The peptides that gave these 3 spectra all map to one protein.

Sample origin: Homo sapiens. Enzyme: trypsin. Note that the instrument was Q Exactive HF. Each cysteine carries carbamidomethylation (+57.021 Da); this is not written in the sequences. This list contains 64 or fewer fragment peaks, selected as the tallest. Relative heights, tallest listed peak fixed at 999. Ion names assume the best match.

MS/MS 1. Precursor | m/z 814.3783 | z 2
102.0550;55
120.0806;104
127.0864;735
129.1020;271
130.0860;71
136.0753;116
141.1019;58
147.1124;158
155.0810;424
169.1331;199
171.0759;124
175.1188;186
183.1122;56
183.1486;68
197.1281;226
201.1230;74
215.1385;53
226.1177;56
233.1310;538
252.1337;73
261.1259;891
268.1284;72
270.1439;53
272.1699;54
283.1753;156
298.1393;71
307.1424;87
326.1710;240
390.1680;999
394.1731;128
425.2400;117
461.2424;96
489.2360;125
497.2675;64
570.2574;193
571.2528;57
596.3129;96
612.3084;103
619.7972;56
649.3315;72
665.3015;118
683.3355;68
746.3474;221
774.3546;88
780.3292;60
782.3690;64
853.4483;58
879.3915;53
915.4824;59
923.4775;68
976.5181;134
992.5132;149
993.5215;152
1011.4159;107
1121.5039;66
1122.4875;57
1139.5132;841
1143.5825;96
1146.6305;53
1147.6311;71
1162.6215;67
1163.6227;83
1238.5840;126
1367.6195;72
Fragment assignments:
147.11,y1
307.14,y2
394.17,y3
665.30,y5
780.33,y6
879.39,y7
1139.51,y9
570.26,y9++
1238.58,y10
619.80,y10++
1367.62,y11
261.13,b2
390.17,b3
489.24,b4
129.10,y1-H2O
130.09,y1-NH3
1121.50,y9-H2O
1122.49,y9-NH3
197.13,b2-CH4SO
326.17,b3-CH4SO
425.24,b4-CH4SO
233.13,a2
461.24,a4
782.37,precursor-CH4SO++
746.35,internal PYVDRN(deam)
102.06,E immonium
136.08,Y immonium
Proposed sequence: M(ox)LEVPYVDRN(deam)SCK
Match probability: 99%

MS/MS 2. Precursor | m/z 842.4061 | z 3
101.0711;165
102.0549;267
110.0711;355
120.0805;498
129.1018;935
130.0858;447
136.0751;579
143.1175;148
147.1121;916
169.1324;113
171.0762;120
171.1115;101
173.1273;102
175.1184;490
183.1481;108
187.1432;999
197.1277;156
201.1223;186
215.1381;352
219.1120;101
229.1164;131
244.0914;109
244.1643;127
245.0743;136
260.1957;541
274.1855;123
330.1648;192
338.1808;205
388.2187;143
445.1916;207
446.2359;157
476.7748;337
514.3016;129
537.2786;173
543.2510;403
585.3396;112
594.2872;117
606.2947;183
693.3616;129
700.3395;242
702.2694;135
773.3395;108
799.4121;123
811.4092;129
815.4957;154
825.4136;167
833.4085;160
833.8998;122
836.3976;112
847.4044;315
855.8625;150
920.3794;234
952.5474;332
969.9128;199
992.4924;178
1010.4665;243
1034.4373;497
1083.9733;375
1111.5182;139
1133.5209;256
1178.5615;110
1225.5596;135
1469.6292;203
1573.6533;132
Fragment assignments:
147.11,y1
260.20,y2
815.50,y7
952.55,y8
476.77,y8++
543.25,b5
773.34,b7
702.27,b13++
1573.65,b15
855.86,b16++
920.38,b17++
969.91,b18++
1034.44,b19++
1083.97,b20++
1133.52,b21++
130.09,y1-NH3
129.10,a2
836.40,precursor-H2O+++
143.12,internal AV-CO
171.11,internal AV
201.12,internal EV-CO
229.12,internal EV
244.09,internal EGG
102.05,E immonium
110.07,H immonium
Proposed sequence: VGDRN(deam)TEQ(deam)EEGGEAVHEVEVVIK
Match probability: 98%

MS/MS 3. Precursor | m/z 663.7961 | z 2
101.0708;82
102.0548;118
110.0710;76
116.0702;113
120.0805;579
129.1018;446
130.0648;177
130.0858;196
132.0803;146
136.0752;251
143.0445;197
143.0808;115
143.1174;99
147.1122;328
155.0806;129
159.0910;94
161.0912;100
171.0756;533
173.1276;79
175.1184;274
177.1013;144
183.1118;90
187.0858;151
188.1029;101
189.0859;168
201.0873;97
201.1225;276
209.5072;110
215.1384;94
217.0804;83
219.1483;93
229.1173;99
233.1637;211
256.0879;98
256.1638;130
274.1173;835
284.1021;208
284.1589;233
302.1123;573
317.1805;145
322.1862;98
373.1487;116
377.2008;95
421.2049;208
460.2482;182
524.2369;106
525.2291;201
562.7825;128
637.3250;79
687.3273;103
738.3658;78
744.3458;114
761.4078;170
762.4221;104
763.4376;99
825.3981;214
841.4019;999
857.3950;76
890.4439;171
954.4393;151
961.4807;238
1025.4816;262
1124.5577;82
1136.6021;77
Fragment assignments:
147.11,y1
377.20,y3
524.24,y4
637.33,y5
738.37,y6
825.40,y7
954.44,y8
1025.48,y9
302.11,b2
373.15,b3
129.10,y1-H2O
130.09,y1-NH3
890.44,y8-CH4SO
961.48,y9-CH4SO
284.10,b2-H2O
274.12,a2
102.05,E immonium
159.09,W immonium
Proposed sequence: DWAESTLM(ox)TQ(deam)K
Match probability: 98%

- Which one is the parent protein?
  Coagulation factor X (F10, P00742).

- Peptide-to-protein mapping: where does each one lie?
  VGDRNTEQEEGGEAVHEVEVVIK (288-310), DWAESTLMTQK (347-357), MLEVPYVDRNSCK (379-391).

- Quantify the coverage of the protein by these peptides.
  That is 47 of 488 residues, so 10%.